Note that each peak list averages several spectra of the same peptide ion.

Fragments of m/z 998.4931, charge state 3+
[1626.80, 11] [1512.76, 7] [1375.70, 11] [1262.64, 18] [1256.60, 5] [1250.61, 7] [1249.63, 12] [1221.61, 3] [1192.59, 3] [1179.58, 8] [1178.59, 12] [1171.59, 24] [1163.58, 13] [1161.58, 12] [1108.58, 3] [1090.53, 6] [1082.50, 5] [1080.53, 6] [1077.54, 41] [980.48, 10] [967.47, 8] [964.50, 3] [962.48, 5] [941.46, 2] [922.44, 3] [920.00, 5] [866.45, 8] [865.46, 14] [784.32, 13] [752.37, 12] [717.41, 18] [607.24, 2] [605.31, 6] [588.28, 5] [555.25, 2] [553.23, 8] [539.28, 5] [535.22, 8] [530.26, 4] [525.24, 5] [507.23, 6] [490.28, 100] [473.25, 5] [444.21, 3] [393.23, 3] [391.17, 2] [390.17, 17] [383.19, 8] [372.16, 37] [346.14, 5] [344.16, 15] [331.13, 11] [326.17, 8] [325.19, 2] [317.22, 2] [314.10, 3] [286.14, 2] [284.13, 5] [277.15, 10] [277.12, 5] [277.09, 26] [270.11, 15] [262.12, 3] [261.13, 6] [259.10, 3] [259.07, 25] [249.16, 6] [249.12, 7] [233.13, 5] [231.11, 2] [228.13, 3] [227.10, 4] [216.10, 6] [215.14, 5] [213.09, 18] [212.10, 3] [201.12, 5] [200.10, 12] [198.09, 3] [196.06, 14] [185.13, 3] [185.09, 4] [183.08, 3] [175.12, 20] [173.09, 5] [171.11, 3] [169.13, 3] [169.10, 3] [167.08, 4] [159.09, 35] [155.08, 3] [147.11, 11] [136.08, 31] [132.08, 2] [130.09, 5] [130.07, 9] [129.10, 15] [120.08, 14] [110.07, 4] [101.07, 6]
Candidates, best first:
  EM[+15.9949]IYVPGDLFSVNHLTAQNMPNLFAR [99%]
Modifications: oxidation on M2; Chemical formula: C134H205N35O39S2; Order taken from the database: E1-M2, P6-L9, F10-V12, N19-M20, P21-L23, F24-A25
Interpreted peaks: b3-H2O = 372.16, Y immonium = 136.08, b2 = 277.09, b2-H2O = 259.07, y21²⁺ = 1171.59, y1 = 175.12, y6 = 717.41, y11 = 1262.64, b2-CH4SO = 213.09, b3 = 390.17, int. PGD = 270.11, F immonium = 120.08, b10-H2O = 1163.58, y10 = 1161.58, b21-H2O²⁺ = 1178.59, y12 = 1375.70, y14 = 1626.80, y17²⁺ = 980.48, b4-H2O = 535.22, b15²⁺ = 866.45, b4 = 553.23, b3-CH4SO = 326.17, int. PGDL = 383.19, y13 = 1512.76, Q immonium = 101.07, y9 = 1090.53, a4 = 525.24, y8 = 962.48, int. PGDLF = 530.26, H immonium = 110.07, y3 = 393.23, int. PNL = 325.19, int. GDL = 286.14

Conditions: Sample species: Escherichia coli. Fragmentation: HCD.